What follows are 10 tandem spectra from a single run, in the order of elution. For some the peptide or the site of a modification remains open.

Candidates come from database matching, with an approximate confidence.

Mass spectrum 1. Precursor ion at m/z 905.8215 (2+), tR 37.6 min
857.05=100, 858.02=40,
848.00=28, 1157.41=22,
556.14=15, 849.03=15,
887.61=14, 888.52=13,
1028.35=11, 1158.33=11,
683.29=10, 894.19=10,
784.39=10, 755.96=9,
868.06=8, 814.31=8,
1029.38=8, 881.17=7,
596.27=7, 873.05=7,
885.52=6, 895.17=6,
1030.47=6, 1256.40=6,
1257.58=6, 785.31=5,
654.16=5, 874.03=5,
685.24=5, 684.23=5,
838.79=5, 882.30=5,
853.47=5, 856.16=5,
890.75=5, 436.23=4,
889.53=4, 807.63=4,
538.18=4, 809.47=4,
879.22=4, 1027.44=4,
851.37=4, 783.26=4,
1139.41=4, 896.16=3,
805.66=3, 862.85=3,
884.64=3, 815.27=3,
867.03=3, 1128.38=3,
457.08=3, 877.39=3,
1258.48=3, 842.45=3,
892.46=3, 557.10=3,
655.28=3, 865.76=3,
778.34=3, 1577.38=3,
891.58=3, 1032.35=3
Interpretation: DSGS[+79.9663]QVEEDTSC[+57.0215]SDSK (moderate) / DS[+79.9663]GSQVEEDTSC[+57.0215]SDSK (very weak)
Protein: 3',5'-cyclic-AMP phosphodiesterase 4D (Pde4d, Q01063)
Protein's organism: Mus musculus
Observed mass: 1809.628 Da
What each peak is under the best match: 436.23 = y4; 457.08 = b5-H3PO4; 538.18 = b5-NH3; 556.14 = b6-H3PO4; 557.10 = b6-H3PO4 isotope; 596.27 = y5; 654.16 = b6; 683.29 = y6; 684.23 = y6 isotope; 685.24 = b7-H3PO4; 755.96 = y14-H3PO4++; 783.26 = b7; 784.39 = y7; 785.31 = y7 isotope; 814.31 = b8-H3PO4; 815.27 = b8-H3PO4 isotope; 857.05 = parent-H3PO4++; 894.19 = b8-H2O; 895.17 = b8-H2O isotope; 1027.44 = b9; 1028.35 = y9; 1029.38 = y9 isotope; 1128.38 = b10; 1139.41 = y10-H2O; 1157.41 = y10; 1158.33 = y10 isotope; 1577.38 = b14

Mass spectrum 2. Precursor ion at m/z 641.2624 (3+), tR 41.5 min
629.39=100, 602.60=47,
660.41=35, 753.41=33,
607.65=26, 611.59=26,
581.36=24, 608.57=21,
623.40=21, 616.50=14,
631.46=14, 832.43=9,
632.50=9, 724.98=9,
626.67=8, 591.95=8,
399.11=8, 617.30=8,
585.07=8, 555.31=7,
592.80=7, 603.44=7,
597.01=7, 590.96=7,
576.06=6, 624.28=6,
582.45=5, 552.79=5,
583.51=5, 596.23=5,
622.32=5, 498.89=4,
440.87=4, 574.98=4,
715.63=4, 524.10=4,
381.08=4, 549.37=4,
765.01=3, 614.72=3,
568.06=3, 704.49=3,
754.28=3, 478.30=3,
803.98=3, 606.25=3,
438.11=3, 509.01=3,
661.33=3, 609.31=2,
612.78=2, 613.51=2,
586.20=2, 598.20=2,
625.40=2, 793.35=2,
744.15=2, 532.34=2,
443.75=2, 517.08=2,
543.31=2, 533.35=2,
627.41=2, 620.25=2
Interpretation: EEGTGESAGGS[+79.9663]PARS[+79.9663]LTR (moderate) / EEGTGESAGGS[+79.9663]PARSLT[+79.9663]R (very weak)
Protein: Syntaphilin (Snph, Q80U23)
Protein's organism: Mus musculus
Observed mass: 1920.765 Da
What each peak is under the best match: 581.36 = y10++; 611.59 = y12-H3PO4++; 660.41 = y12++; 724.98 = y13++; 753.41 = y14++; 832.43 = y16++

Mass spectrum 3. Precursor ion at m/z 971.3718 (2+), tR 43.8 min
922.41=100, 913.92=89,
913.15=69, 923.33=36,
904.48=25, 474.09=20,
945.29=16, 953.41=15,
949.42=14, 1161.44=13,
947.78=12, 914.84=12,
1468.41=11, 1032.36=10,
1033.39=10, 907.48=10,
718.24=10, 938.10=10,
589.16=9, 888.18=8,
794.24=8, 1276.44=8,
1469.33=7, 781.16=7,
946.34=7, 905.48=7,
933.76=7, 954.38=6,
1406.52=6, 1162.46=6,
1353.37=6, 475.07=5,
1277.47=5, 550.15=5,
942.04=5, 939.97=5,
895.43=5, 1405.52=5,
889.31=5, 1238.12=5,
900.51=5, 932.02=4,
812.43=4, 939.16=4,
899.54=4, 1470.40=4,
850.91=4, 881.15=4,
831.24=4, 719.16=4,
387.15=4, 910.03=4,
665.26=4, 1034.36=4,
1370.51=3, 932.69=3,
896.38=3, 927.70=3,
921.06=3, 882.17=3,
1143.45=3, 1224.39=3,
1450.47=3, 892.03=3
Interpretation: GPSS[+79.9663]QEDESGGLEDSPDR (weak) / GPS[+79.9663]SQEDESGGLEDSPDR (weak)
Protein: Band 4.1-like protein 1 (Epb41l1, Q9Z2H5)
Protein's organism: Mus musculus
Observed mass: 1940.729 Da
What each peak is under the best match: 387.15 = y3; 474.09 = y4; 475.07 = y4 isotope; 589.16 = y5; 718.24 = y6; 719.16 = y6 isotope; 781.16 = b7; 831.24 = y7; 850.91 = y15++; 888.18 = y8; 889.31 = y8 isotope; 922.41 = parent-H3PO4++; 945.29 = y9; 946.34 = y9 isotope; 1032.36 = y10; 1143.45 = y11-H2O; 1161.44 = y11; 1162.46 = y11 isotope; 1224.39 = b12; 1276.44 = y12; 1277.47 = y12 isotope; 1353.37 = b13; 1370.51 = b14-H3PO4; 1405.52 = y13; 1450.47 = b14-H2O; 1468.41 = b14; 1469.33 = b14 isotope

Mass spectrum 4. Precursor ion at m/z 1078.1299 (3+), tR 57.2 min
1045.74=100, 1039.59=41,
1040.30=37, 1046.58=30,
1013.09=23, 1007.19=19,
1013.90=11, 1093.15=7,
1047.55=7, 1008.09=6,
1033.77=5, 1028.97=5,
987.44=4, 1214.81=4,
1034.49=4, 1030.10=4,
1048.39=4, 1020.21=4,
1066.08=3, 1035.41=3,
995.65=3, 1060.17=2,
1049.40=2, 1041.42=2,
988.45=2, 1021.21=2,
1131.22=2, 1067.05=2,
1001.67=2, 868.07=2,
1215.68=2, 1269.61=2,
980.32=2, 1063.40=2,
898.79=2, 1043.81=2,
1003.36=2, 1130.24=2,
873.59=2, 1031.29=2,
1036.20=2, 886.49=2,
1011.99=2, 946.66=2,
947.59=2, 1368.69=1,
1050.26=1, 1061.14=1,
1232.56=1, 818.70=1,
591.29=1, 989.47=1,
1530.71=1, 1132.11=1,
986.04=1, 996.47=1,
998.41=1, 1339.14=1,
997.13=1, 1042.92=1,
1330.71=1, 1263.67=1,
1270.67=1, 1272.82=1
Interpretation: no reliable match
Observed mass: 3231.368 Da

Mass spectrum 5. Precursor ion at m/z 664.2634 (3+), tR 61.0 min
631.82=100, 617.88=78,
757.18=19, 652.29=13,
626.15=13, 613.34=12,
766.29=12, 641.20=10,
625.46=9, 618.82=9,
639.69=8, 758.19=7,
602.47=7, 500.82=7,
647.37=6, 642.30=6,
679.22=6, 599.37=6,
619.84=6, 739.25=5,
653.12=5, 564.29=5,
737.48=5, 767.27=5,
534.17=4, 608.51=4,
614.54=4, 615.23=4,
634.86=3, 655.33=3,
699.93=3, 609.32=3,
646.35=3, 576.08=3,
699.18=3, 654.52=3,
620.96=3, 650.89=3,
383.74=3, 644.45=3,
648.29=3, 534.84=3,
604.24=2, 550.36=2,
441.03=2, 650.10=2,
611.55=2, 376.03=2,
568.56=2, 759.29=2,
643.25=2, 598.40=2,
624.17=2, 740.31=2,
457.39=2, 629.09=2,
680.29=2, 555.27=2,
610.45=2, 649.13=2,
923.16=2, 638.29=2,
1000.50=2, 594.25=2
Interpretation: ESS[+79.9663]PLYS[+79.9663]PGFSDSTSAAK (moderate) / ES[+79.9663]SPLYS[+79.9663]PGFSDSTSAAK (very weak)
Protein: Microtubule-associated protein 1B (Map1b, P14873)
Protein's organism: Mus musculus
Observed mass: 1989.768 Da
What each peak is under the best match: 376.03 = y4; 534.17 = y11++; 613.34 = b10++; 617.88 = y12++; 631.82 = parent-H3PO4+++; 679.22 = y7; 680.29 = y7 isotope; 699.18 = y13++; 757.18 = b6; 758.19 = b6 isotope; 766.29 = y8; 767.27 = y8 isotope

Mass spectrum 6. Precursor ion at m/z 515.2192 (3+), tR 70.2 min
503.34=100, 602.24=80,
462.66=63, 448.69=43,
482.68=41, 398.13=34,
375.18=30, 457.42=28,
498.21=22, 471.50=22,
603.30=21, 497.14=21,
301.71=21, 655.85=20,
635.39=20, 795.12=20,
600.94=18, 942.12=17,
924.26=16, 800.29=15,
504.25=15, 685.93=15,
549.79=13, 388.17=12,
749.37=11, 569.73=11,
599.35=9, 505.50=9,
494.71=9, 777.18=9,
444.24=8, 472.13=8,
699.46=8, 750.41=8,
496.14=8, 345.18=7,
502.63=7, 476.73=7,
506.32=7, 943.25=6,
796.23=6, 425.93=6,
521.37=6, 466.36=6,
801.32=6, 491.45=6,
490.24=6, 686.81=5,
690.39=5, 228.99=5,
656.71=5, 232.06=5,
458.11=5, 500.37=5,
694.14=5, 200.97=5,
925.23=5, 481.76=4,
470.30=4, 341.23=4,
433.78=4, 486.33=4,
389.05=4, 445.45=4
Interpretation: [-17.0265]-QHSY[+79.9663]DTFVDLQK (moderate) / [-17.0265]-QHS[+79.9663]YDTFVDLQK (very weak)
Protein: Glutamate receptor ionotropic, NMDA 2B (Grin2b, Q01097)
Protein's organism: Mus musculus
Observed mass: 1542.636 Da
What each peak is under the best match: 232.06 = b2-NH3; 301.71 = y5++; 375.18 = y6++; 388.17 = y3; 398.13 = b6++; 462.66 = b7-H2O++; 471.50 = b7++; 503.34 = y4; 504.25 = y4 isotope; 569.73 = b9-H2O++; 602.24 = y5; 603.30 = y5 isotope; 635.39 = b10++; 694.14 = b5; 749.37 = y6; 777.18 = b6-H2O; 795.12 = b6; 796.23 = b6 isotope; 924.26 = b7-H2O; 942.12 = b7; 943.25 = b7 isotope

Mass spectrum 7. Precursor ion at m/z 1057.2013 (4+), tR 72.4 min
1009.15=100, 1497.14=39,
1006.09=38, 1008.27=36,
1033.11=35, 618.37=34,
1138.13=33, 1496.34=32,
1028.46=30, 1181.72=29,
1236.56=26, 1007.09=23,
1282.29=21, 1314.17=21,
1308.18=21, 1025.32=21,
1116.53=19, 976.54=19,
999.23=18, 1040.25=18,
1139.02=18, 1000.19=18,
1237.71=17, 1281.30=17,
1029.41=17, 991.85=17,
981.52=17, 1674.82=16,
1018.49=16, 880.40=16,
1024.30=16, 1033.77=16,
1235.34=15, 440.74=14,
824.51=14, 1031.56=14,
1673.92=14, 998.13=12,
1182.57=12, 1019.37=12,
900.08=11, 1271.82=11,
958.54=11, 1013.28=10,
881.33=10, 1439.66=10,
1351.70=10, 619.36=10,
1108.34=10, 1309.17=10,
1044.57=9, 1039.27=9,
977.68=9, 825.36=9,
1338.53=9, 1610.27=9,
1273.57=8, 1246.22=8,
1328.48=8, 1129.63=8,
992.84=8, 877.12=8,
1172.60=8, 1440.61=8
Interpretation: ASQPS[+79.9663]PPAQEAGYSTLAQSYTPDHPSELPEEPSS[+79.9663]PQER (weak) / ASQPSPPAQEAGYSTLAQS[+79.9663]YTPDHPSELPEEPSS[+79.9663]PQER (very weak) / AS[+79.9663]QPSPPAQEAGYSTLAQSYTPDHPSELPEEPSS[+79.9663]PQER (very weak) / ASQPS[+79.9663]PPAQEAGYSTLAQSYTPDHPSELPEEPS[+79.9663]SPQER (very weak)
Observed mass: 4224.776 Da
What each peak is under the best match: 440.74 = y7++; 618.37 = y10++; 880.40 = y7; 881.33 = y7 isotope; 900.08 = y15++; 976.54 = b19++; 1006.09 = y17++; 1028.46 = y27+++; 1033.11 = parent-H3PO4++++; 1108.34 = b22-H3PO4++ or b21++; 1138.13 = y19++; 1172.60 = y20-H2O++; 1181.72 = y20++; 1235.34 = y10; 1281.30 = y22++; 1314.17 = y35+++; 1439.66 = b27++; 1496.34 = b28++; 1673.92 = b31++

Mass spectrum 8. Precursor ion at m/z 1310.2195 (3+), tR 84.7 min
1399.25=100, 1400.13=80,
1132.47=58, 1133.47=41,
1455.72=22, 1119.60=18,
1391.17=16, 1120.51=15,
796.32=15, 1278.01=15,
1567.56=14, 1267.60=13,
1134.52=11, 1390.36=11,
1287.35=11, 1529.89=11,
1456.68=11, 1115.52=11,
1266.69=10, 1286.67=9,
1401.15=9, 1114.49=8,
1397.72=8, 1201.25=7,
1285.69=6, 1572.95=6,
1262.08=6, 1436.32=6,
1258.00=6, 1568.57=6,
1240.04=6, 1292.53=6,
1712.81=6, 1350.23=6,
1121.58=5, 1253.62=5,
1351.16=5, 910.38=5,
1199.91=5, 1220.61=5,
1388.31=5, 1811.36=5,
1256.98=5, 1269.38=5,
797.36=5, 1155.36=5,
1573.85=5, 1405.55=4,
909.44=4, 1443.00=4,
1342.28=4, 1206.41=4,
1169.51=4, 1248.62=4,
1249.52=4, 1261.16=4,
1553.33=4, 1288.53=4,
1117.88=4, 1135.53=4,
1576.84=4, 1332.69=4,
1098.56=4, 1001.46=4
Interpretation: LPQSGSQSSM[+15.9949]IPS[+79.9663]PPEDDEEEDNDEPLLSGFGDVSK (strong)
Theoretical neutral mass: 3927.6405 Da
Matched intensity: 50%
Bonds covered: 7 of 35
Protein: Rab GTPase-activating protein 1 (Rabgap1, A2AWA9)
Protein's organism: Mus musculus
Observed mass: 3927.637 Da
What each peak is: 796.32 = y8; 797.36 = y8 isotope; 909.44 = y9; 1001.46 = b10-H2O; 1114.49 = b11-H2O; 1115.52 = b11-NH3; 1119.60 = y11; 1120.51 = y11 isotope; 1132.47 = b11; 1133.47 = b11 isotope; 1248.62 = y12; 1249.52 = y12 isotope; 1278.01 = parent-H3PO4+++; 1350.23 = y25-H3PO4++; 1390.36 = y25-H2O++ or y25-NH3++; 1399.25 = y25++; 1455.72 = y26++; 1567.56 = b28++ or y29-H3PO4++; 1712.81 = b31++

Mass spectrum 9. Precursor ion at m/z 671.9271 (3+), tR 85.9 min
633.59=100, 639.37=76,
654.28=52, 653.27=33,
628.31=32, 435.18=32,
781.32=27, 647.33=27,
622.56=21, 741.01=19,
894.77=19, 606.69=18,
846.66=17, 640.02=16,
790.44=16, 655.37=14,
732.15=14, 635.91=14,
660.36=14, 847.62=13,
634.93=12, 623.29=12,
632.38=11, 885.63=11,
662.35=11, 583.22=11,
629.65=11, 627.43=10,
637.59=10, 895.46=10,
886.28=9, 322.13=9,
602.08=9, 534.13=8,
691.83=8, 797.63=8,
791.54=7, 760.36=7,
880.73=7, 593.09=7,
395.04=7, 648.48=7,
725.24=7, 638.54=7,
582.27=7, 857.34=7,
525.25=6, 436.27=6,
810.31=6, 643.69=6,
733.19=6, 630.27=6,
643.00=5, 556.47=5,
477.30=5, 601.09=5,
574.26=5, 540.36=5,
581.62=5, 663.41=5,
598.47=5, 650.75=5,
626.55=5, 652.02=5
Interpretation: [+42.0106]-AMGS[+79.9663]GGAGS[+79.9663]EQEDTVLFR (moderate) / [+42.0106]-AMGS[+79.9663]GGAGSEQEDT[+79.9663]VLFR (very weak)
Protein: Survival motor neuron protein (Smn1, P97801)
Protein's organism: Mus musculus
Observed mass: 2012.759 Da
What each peak is under the best match: 322.13 = y2; 435.18 = y3; 436.27 = y3 isotope; 534.13 = y4; 583.22 = b6; 639.37 = parent-H3PO4+++; 654.28 = b7; 655.37 = b7 isotope; 691.83 = b14-H3PO4++; 741.01 = b14++ or b15-H3PO4++; 781.32 = b15-H2O++; 790.44 = b15++; 846.66 = b16++; 885.63 = y16++

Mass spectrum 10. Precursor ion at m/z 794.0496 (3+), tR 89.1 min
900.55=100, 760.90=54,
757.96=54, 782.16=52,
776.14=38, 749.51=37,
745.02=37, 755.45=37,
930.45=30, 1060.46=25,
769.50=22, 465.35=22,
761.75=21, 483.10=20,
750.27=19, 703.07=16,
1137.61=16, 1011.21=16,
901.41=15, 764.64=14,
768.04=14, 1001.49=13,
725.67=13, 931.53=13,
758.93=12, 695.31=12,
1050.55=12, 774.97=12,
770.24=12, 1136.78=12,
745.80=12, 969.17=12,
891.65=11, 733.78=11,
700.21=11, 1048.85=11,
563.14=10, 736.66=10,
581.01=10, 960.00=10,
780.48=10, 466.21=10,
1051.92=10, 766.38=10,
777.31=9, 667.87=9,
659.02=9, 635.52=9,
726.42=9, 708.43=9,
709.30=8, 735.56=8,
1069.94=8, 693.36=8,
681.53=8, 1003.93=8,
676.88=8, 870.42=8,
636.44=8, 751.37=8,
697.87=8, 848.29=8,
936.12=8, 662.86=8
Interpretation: SAPS[+79.9663]SAPSTPLSTDAPEFLSIPK (weak) / S[+79.9663]APSSAPSTPLSTDAPEFLSIPK (very weak) / SAPSS[+79.9663]APSTPLSTDAPEFLSIPK (very weak)
Protein: Cytoplasmic phosphatidylinositol transfer protein 1 (Pitpnc1, Q8K4R4)
Protein's organism: Mus musculus
Observed mass: 2379.127 Da
What each peak is under the best match: 563.14 = b6-H2O; 676.88 = b15-H3PO4++; 725.67 = b16-H3PO4++ or b15++; 757.96 = y14++; 848.29 = b9-H2O; 900.55 = y17++; 930.45 = y8; 931.53 = y8 isotope; 936.12 = y18++; 969.17 = b19++; 1001.49 = y9

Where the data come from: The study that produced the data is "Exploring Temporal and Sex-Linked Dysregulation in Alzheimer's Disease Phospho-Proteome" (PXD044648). Sample organism: Mus musculus. Experimental condition: material: hippocampus; time: 9 months of age; extract: TiO2-enriched phosphopeptides. The protease here was trypsin. Acquired on LTQ Orbitrap Elite with CID. MS2 resolution: low (0.5 m/z tolerance).